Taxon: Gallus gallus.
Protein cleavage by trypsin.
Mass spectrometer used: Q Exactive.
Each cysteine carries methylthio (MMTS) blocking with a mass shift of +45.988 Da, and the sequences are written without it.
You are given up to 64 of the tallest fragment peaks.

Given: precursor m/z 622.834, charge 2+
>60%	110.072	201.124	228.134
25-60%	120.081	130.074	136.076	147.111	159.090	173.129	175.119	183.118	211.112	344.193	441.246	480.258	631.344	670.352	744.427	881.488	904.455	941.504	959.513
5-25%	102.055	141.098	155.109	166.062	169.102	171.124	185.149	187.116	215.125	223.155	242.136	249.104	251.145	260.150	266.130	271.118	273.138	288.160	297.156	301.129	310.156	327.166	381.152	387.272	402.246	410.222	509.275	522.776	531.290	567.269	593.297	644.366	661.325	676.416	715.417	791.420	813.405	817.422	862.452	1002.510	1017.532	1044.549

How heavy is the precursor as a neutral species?
1243.653 Da, i.e. (m/z − 1.00728) × 2.

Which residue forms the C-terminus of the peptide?
Arginine (R).

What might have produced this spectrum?
#1 SIYHLEDIVR (confidence 99%)

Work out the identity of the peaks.
102.055 (E immonium), 110.072 (H immonium), 136.076 (Y immonium), 173.129 (a2), 175.119 (y1), 201.124 (b2), 387.272 (y3), 441.246 (y7 2+), 522.776 (y8 2+), 631.344 (y5), 744.427 (y6), 881.488 (y7), 1044.549 (y8)